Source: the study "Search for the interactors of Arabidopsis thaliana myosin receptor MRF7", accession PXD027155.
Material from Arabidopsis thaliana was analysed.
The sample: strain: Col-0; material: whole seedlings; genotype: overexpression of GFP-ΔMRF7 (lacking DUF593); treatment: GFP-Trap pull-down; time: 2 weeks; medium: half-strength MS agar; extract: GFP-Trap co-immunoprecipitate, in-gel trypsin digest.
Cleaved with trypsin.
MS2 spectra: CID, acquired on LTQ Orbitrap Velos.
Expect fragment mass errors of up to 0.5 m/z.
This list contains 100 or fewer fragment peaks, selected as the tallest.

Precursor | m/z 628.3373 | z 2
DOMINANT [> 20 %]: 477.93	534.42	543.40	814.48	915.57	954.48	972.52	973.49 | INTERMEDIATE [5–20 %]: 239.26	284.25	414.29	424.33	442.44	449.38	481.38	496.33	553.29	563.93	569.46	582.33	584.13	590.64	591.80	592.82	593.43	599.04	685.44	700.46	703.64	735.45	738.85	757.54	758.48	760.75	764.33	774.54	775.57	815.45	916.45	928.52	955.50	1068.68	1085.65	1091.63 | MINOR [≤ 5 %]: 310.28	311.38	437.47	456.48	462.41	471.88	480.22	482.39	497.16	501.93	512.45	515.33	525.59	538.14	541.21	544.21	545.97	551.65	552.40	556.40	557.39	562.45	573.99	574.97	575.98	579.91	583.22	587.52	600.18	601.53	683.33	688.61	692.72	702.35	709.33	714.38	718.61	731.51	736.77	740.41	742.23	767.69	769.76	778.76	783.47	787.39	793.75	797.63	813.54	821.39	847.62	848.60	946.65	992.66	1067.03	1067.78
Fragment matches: 534.42 = y11-18^2; 814.48 = y8; 972.52 = y10; 543.40 = y11^2; 954.48 = y10-18; 477.93 = y10-18^2; 915.57 = y9; 973.49 = y10+i; 815.45 = y8+i; 757.54 = y7; 449.38 = y9-18^2; 553.29 = y5; 758.48 = y7+i; 424.33 = b5-18; 700.46 = y6; 284.25 = b3; 928.52 = b11-18; 496.33 = y4; 1085.65 = y11; 916.45 = y9+i; 685.44 = b8-18; 481.38 = b6-18; 1091.63 = b12-18; 414.29 = a5; 310.28 = y2; 740.41 = y7-17; 946.65 = b11; 556.40 = b7
Call: GLLGTGGFGSVYK
Confidence in the match: very strong
Other contenders: n/a
Formula: C58H90N14O17
Precursor mass error: -0.6 ppm
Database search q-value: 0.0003
Order taken from the database: G1-L2, S10-V11, Y12-K13